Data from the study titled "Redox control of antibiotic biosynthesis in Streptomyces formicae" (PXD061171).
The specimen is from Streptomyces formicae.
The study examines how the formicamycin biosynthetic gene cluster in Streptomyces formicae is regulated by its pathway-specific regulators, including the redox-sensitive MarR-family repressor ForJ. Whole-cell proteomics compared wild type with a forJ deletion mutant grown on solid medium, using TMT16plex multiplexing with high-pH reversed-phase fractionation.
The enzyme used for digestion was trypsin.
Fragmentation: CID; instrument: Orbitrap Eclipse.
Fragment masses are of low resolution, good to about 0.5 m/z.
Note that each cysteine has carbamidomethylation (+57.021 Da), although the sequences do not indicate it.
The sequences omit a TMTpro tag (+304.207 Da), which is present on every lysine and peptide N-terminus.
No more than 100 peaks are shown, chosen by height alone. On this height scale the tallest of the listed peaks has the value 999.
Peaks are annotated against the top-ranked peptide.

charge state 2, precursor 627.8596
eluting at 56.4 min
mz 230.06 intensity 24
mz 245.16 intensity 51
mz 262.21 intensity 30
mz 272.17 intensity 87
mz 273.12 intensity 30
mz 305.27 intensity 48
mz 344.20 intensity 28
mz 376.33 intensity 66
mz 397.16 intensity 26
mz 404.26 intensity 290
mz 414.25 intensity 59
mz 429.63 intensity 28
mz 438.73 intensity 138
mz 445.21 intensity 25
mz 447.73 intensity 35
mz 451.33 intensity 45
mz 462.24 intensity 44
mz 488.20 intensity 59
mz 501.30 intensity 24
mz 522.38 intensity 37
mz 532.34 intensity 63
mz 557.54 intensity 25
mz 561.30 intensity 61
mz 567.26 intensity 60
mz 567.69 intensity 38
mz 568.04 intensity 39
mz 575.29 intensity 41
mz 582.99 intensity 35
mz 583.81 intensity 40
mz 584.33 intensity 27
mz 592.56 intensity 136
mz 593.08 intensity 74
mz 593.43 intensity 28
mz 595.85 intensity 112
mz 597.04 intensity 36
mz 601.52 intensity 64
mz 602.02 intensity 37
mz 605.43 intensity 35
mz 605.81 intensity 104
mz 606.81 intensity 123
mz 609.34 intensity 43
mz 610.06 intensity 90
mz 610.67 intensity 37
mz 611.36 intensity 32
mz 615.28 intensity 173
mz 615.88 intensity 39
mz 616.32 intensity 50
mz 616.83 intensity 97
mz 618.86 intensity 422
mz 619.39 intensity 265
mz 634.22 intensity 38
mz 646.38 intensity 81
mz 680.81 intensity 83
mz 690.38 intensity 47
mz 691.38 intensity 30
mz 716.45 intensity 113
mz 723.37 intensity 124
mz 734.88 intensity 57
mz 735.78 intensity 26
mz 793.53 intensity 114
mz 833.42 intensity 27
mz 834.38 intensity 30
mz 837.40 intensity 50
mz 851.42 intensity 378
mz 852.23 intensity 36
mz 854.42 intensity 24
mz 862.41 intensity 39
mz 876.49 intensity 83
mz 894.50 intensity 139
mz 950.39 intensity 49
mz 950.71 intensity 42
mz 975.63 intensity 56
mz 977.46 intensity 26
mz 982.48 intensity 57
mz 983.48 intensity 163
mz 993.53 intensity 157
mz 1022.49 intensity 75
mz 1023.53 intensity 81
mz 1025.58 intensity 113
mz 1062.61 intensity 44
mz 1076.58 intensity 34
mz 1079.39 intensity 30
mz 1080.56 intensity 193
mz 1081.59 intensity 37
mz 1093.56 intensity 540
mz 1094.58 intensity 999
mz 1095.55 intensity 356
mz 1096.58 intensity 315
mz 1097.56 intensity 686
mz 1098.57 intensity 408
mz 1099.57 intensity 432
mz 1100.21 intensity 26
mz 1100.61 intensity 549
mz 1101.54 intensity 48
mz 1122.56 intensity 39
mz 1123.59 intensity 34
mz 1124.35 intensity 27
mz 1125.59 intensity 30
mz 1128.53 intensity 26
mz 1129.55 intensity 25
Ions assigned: 245.16 = y2-NH3, 262.21 = y2, 344.20 = y3-NH3, 376.33 = a1, 404.26 = b1, 445.21 = y4-NH3, 462.24 = y4, 532.34 = b2, 609.34 = y5, 618.86 = parent-H2O²⁺, 646.38 = b3, 723.37 = y6, 793.53 = b4, 833.42 = y7-H2O, 834.38 = y7-NH3, 851.42 = y7, 852.23 = y7 iso1, 876.49 = b5-H2O, 894.50 = b5, 975.63 = b6-H2O, 993.53 = b6, 1062.61 = b7-H2O, 1080.56 = b7, 1081.59 = b7 iso1
Potential peptides:
1. VQNFTVSR (confidence 0.99)
Formula: C49[13C]7H92N14[15N]2O16; Calculated mass: 1253.7053 Da; Precursor mass error: -0.5 ppm; Intensity explained: 24%; Bonds covered: 7 of 7; Protein: Bifunctional deaminase-reductase domain protein (KY5_0220, A0A291Q165); Precursor neutral mass: 1253.705 Da